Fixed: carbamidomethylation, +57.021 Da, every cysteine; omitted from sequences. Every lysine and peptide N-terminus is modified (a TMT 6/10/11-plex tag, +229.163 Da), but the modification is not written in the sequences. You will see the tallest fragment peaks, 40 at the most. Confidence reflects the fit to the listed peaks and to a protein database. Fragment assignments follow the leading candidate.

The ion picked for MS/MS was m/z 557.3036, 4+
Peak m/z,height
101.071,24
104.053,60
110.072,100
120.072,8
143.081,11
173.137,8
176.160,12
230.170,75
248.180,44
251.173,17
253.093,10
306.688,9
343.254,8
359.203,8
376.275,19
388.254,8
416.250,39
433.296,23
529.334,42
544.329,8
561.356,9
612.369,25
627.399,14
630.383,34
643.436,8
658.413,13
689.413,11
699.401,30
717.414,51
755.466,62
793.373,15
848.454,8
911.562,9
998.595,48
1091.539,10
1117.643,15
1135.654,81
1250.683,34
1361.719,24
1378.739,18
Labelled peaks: [(376.275, "y1+"), (433.296, "y2+"), (561.356, "y3+"), (658.413, "y4+"), (755.466, "y5+"), (911.562, "y6+"), (998.595, "y7+"), (1135.654, "y8+"), (1250.683, "y9+"), (1378.739, "y10+"), (416.250, "b1+"), (529.334, "b2+"), (630.383, "b3+"), (717.414, "b4+"), (848.454, "b5+"), (1091.539, "b7+"), (544.329, "y3-NH3+"), (1117.643, "y8-H2O+"), (1361.719, "y10-NH3+"), (612.369, "b3-H2O+"), (699.401, "b4-H2O+"), (388.254, "a1+"), (253.093, "DH internal"), (101.071, "imm Q"), (104.053, "imm M"), (110.072, "imm H"), (230.170, "tag ion")]
Best hit: WLTSMQDHSRPPQGK - 99%
Calculated mass: 2225.1781 Da; Share of listed intensity explained: 84%; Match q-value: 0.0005; Source protein: Gem-associated protein 5 (GEMIN5, Q8TEQ6)

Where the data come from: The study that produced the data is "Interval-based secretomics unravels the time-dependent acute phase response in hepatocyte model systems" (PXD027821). The sample originates from Homo sapiens. Sample details: material: secretome (cell culture supernatant). The proteins had been digested by trypsin. The instrument used was Q Exactive.